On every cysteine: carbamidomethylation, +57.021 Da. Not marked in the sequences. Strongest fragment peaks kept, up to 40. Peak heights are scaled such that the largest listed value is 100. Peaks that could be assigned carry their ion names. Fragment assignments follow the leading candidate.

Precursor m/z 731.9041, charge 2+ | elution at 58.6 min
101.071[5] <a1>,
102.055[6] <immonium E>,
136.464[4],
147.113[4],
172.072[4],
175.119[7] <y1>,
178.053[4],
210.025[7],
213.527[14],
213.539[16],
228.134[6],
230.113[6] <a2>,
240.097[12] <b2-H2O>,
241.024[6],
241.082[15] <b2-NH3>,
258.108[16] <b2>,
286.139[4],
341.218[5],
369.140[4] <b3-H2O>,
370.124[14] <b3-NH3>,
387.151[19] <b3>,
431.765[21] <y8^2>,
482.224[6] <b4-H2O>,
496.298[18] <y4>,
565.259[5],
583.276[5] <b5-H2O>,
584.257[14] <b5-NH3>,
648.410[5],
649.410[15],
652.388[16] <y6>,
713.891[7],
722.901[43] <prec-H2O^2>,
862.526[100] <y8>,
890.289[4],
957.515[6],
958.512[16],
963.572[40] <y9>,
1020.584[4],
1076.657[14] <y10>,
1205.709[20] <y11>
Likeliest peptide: QEELTPLGVHLAR - very strong, 99%
PTMs: none | Monoisotopic mass: 1461.7940 Da | Explained intensity: 75% | Backbone bonds with an ion: 7 of 12 | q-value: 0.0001 | Taxon: Mus musculus | Residues whose order the peaks leave open: Q1-E2, P6-L7, G8-V9, H10-A12

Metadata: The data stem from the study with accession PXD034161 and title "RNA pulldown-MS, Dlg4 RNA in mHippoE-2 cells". The material is from Mus musculus. The study seeks RNA-binding proteins that prefer m6A-modified RNA, using a biotinylated RNA bait from a known m6A site in the Dlg4 (PSD-95) mRNA 3'-UTR. Lysates of a mouse hippocampal cell line were pulled down with m6A-RNA, unmodified A-RNA or no RNA, and the eluates were compared by proteomics. Experimental condition: strain: mHippoE-2; material: hippocampal cell line lysate; extract: RNA pulldown, streptavidin-agarose, biotin elution. For digestion, trypsin was used. Spectra were acquired on Q Exactive HF.